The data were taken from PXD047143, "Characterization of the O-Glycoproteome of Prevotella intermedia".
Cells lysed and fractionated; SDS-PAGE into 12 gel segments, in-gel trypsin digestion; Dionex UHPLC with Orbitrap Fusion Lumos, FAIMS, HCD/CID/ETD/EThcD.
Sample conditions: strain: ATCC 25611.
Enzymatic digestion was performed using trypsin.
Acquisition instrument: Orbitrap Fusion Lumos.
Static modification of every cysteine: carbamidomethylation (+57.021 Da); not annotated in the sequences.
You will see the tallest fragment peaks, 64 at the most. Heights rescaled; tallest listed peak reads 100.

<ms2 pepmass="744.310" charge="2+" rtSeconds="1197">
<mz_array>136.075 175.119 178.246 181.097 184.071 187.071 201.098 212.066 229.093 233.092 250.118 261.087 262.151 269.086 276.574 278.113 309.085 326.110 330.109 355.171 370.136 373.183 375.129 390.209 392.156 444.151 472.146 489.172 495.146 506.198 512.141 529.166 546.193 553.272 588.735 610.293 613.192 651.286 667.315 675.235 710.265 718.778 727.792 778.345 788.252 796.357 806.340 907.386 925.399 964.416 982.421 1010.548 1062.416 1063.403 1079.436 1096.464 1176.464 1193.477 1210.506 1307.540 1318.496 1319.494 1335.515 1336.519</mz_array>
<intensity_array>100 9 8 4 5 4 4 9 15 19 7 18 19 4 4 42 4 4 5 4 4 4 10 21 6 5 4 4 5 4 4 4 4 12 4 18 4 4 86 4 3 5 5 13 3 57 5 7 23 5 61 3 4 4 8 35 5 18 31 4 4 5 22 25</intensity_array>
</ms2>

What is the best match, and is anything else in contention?
YNNNGEEGGYQSR
Confidence: 99%

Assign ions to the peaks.
136.075 [imm Y], 175.119 [y1], 187.071 [internal-GE], 201.098 [internal-NN-CO], 229.093 [internal-NN], 250.118 [a2], 261.087 [b2-NH3], 262.151 [y2], 278.113 [b2], 373.183 [y3-NH3], 375.129 [b3-NH3], 390.209 [y3], 392.156 [b3], 489.172 [b4-NH3], 506.198 [b4], 546.193 [b5-NH3], 553.272 [y4], 610.293 [y5], 667.315 [y6], 675.235 [b6-NH3], 778.345 [y7-H2O], 796.357 [y7], 907.386 [y8-H2O], 925.399 [y8], 964.416 [y9-H2O], 982.421 [y9], 1079.436 [y10-NH3], 1096.464 [y10], 1193.477 [y11-NH3], 1210.506 [y11]

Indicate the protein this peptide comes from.
Pseudouridine synthase (CTM62_03555, A0A2D3L5P7), residues 166 to 178; number of other genes with the same peptide: 9.

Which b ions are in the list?
b2, b3 and b4.

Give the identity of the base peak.
m/z 136.075 is imm Y: the immonium ion of tyrosine.

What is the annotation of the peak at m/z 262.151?
m/z 262.151 is y2: the last 2 residues (SR), charge 1+.